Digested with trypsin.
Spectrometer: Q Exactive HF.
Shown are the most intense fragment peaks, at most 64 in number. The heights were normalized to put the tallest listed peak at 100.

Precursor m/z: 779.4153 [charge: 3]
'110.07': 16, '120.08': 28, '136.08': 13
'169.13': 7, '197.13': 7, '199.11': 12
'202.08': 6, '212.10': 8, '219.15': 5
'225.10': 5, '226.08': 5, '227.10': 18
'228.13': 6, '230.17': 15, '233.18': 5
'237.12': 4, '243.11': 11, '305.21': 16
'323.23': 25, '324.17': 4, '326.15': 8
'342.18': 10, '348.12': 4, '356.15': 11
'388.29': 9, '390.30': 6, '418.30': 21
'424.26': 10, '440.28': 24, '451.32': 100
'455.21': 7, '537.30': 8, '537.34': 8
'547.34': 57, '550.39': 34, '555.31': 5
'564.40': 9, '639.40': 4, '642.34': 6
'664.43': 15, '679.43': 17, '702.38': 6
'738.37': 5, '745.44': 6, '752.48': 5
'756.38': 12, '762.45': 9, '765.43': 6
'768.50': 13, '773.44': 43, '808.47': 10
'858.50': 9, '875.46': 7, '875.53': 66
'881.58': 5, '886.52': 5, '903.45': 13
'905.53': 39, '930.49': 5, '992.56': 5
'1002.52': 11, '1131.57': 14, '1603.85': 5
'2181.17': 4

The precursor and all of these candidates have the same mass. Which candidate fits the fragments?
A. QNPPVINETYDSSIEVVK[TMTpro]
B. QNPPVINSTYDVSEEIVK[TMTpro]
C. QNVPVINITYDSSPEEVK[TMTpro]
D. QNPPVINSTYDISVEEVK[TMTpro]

C.

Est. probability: 99%
Matched peaks:
* 136.08 = immonium Y
* 225.10 = b2-H2O
* 226.08 = b2-NH3
* 243.11 = b2
* 305.21 = whole tag
* 324.17 = b3-H2O
* 342.18 = b3
* 356.15 = PEE internal
* 424.26 = PVIN internal
* 451.32 = y1
* 455.21 = PEEV internal
* 537.34 = PVINI internal
* 550.39 = y2
* 679.43 = y3
* 765.43 = b7
* 808.47 = y4
* 905.53 = y5
* 992.56 = y6